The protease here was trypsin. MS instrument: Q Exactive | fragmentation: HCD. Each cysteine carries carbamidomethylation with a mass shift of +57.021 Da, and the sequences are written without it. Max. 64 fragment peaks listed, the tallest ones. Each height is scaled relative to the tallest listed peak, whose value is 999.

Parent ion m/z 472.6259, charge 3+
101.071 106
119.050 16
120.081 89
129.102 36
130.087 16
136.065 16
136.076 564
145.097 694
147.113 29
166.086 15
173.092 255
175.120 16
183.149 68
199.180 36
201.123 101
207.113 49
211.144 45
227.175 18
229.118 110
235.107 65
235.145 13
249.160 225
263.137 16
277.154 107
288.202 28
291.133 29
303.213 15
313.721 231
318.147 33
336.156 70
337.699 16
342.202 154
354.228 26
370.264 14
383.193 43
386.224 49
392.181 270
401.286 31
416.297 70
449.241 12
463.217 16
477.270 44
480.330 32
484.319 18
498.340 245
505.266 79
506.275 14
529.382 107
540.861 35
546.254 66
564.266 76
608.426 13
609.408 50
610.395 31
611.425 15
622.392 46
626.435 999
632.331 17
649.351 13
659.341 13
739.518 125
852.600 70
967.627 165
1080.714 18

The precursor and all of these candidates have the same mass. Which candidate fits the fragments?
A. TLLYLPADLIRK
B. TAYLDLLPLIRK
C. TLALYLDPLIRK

TAYLDLLPLIRK, listed as B. Ion types: b and y; matched: 4 for A, 18 for B and 6 for C.

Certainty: 99%
Annotation:
147.11	y1+
303.21	y2+
416.30	y3+
529.38	y4+
626.44	y5+
313.72	y5++
739.52	y6+
370.26	y6++
852.60	y7+
967.63	y8+
484.32	y8++
1080.71	y9+
540.86	y9++
622.39	y10++
173.09	b2+
336.16	b3+
449.24	b4+
564.27	b5+
129.10	y1-H2O+
130.09	y1-NH3+
609.41	y5-NH3+
318.15	b3-H2O+
546.25	b5-H2O+
659.34	b6-H2O+
145.10	a2+
183.15	int(LP-CO)
199.18	int(LL-CO)
201.12	int(LD-CO)
207.11	int(AY-CO)
211.14	int(LP)
227.18	int(LL)
229.12	int(LD)
235.11	int(AY)
249.16	int(YL-CO)
277.15	int(YL)
342.20	int(LDL)
392.18	int(YLD)
463.22	int(AYLD)
480.33	int(PLIR)
505.27	int(YLDL)
136.08	imm Y